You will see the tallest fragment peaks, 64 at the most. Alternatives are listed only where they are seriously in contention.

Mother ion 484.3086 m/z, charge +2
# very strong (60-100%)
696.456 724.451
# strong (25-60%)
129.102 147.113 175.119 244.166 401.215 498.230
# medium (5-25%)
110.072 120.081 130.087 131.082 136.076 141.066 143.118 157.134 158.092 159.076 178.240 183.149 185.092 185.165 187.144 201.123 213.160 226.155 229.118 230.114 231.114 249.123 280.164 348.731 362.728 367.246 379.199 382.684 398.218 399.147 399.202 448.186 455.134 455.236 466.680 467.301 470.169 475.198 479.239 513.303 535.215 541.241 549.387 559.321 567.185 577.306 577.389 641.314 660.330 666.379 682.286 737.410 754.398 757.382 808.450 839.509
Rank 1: PIRPLFPK
Confidence: 95%
Other candidates: -
Mods: none | Formula: C48H78N12O9 | Calculated monoisotopic mass: 966.6015 Da | Precursor mass error: +1.2 ppm | Matched intensity: 35% | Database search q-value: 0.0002 | Measured neutral mass: 966.603 Da | Order taken from the database: P1-R3, P4-F6
Labelled peaks: b6 = 724.451 | a6 = 696.456 | y2 = 244.166 | y1 = 147.113 | y1-H2O = 129.102 | immonium F = 120.081 | y2-H2O = 226.155 | y1-NH3 = 130.087 | b3 = 367.246 | b6++ = 362.728 | a2 = 183.149

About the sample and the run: The sample material stems from Moorella thermoacetica ATCC 39073. Recorded for this sample: strain: ATCC 39073. enzyme=trypsin. Spectra were recorded on Orbitrap Fusion Lumos using HCD fragmentation.